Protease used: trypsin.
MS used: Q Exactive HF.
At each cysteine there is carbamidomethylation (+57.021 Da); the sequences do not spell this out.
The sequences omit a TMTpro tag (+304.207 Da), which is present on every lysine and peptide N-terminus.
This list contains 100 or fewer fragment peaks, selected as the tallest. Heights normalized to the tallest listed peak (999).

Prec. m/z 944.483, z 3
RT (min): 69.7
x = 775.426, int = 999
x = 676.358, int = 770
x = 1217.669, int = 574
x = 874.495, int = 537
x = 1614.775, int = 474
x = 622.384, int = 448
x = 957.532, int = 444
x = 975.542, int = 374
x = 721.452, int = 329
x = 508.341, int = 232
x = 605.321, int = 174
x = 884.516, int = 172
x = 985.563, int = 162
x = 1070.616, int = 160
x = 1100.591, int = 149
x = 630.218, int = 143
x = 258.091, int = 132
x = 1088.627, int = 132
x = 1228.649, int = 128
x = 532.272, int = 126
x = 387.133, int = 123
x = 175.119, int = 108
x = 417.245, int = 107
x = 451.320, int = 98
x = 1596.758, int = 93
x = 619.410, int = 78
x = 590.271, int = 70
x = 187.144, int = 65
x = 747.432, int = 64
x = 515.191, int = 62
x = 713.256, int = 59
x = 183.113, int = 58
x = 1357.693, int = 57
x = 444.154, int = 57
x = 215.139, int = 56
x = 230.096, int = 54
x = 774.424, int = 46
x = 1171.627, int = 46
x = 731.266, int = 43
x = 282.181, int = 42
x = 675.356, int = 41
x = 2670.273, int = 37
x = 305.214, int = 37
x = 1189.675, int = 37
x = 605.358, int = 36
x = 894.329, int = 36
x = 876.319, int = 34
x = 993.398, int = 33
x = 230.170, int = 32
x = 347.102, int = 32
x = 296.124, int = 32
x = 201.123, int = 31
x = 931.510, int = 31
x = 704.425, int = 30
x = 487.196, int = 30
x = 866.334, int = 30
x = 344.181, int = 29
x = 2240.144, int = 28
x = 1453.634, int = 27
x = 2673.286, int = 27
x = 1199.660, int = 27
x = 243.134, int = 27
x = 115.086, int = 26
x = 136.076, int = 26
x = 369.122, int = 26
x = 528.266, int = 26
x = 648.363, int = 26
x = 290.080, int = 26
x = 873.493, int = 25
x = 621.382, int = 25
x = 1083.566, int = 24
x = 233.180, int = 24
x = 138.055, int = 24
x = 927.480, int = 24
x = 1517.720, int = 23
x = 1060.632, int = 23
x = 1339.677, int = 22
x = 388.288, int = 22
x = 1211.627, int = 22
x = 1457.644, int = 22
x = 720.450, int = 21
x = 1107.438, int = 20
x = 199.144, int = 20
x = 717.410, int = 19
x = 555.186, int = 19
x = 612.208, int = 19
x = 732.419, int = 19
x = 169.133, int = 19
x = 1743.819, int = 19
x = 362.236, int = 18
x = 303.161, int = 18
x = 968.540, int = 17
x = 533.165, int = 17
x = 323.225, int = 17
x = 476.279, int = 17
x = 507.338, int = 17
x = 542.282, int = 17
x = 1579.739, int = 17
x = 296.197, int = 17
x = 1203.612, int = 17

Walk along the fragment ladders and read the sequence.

A neutral mass of 2830.427 Da follows from the precursor at m/z 944.483 with charge 3+.

Series: y; read from: C-terminus; start: water plus a proton (19.018):
y1 451.320: +432.302 = K(+304.21)
y2 508.341: +57.021 = G
y3 622.384: +114.043 = N
y4 721.452: +99.068 = V
y5 884.516: +163.064 = Y
y6 985.563: +101.047 = T
y7 1100.591: +115.028 = D
y8 1171.627: +71.036 = A
y9 1228.649: +57.022 = G
y10 1357.693: +129.044 = E
y11 1517.720: +160.027 = C(+57.02)
y12 1614.775: +97.055 = P
y13 1743.819: +129.044 = E
Remaining mass between the last y ion and MH+: 1087.62 = a gap of unknown composition

Start at 1.007 (a proton) and follow the b series from the N-terminus:
b1 362.236: +361.229 = G with the terminal +304.21
b(n) 476.279: +114.043 = perhaps N, or G + G
b(n) 605.321: +129.042 = E
b(n) 676.358: +71.037 = A
b(n) 775.426: +99.068 = V
b(n) 874.495: +99.069 = V
b(n) 975.542: +101.047 = T
b(n) 1088.627: +113.085 = L/I
b(n) 1217.669: +129.042 = E

Combined: G[gap 114.043]EAVVTLEPCEGADTYVNGK. These steps give only the mass of each gap. L stands for leucine or isoleucine, which have the same mass.

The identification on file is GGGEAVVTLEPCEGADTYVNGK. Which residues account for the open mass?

The gap of 114.043 is GG, calculated 114.043.
Its calculated mass is 2830.430 Da, and the precursor gives 2830.427.

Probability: 99%
What each peak is:
* 136.076 = imm. Y
* 183.113 = VT-H2O internal
* 187.144 = TL-CO internal
* 199.144 = VV internal
* 201.123 = VT internal
* 215.139 = TL internal
* 230.096 = PC-CO internal
* 243.134 = LE internal
* 258.091 = PC internal
* 290.080 = CE internal
* 305.214 = whole tag
* 344.181 = TLE internal
* 347.102 = CEG internal
* 362.236 = b1
* 369.122 = EPC-H2O internal
* 387.133 = EPC internal
* 444.154 = PCEG internal
* 451.320 = y1
* 476.279 = b3
* 508.341 = y2
* 515.191 = PCEGA internal
* 542.282 = y7-NH3^2
* 605.321 = b4
* 605.358 = y3-NH3
* 622.384 = y3
* 630.218 = PCEGAD internal
* 648.363 = a5
* 676.358 = b5
* 704.425 = y4-NH3
* 721.452 = y4
* 747.432 = a6
* 775.426 = b6
* 874.495 = b7
* 884.516 = y5
* 957.532 = b8-H2O
* 968.540 = y6-NH3
* 975.542 = b8
* 985.563 = y6
* 1060.632 = a9
* 1070.616 = b9-H2O
* 1083.566 = y7-NH3
* 1088.627 = b9
* 1100.591 = y7
* 1171.627 = y8
* 1189.675 = a10
* 1199.660 = b10-H2O
* 1211.627 = y9-NH3
* 1217.669 = b10
* 1228.649 = y9
* 1339.677 = y10-H2O
* 1357.693 = y10
* 1517.720 = y11
* 1596.758 = y12-H2O
* 1614.775 = y12
* 1743.819 = y13